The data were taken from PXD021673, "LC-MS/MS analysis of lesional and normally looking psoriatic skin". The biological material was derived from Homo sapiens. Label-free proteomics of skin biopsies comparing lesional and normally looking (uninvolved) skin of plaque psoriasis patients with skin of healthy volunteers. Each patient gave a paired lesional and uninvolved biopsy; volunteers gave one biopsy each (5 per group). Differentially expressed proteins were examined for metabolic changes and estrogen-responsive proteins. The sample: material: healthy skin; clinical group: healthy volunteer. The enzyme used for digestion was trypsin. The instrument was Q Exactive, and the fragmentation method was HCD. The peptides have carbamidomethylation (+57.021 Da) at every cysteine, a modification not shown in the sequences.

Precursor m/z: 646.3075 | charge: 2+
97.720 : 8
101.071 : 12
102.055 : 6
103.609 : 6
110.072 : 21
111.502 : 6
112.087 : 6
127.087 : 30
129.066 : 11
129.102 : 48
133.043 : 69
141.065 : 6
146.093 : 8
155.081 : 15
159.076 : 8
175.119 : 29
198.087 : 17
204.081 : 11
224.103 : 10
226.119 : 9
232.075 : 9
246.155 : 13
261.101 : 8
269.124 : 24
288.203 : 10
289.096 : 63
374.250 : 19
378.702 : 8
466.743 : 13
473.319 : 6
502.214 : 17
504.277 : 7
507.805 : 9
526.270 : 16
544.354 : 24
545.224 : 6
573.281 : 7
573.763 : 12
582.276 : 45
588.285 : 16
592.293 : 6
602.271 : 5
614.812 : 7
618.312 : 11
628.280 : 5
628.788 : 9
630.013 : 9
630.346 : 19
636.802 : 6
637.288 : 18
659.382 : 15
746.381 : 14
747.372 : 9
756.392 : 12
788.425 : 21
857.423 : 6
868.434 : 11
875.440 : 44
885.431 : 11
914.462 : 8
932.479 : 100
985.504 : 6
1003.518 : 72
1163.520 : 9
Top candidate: GACAGSEDAVKAR
ID confidence: 99%
Modifications: only the fixed ones | Matched intensity: 52% | Backbone bonds with an ion: 10 of 12 | Order not shown by the fragments: G1-A2, G5-S6
Peak labels:
101.071  a2
102.055  E immonium
112.087  R-NH3 immonium
129.066  b2
133.043  C(cam) immonium
175.119  y1
204.081  internal AC-CO
232.075  internal AC
246.155  y2
261.101  a3
289.096  b3
374.250  y3
466.743  y9^2
473.319  y4
544.354  y5
573.763  y11-NH3^2
582.276  y11^2
659.382  y6
788.425  y7
914.462  y9-H2O
932.479  y9
985.504  y10-H2O
1003.518  y10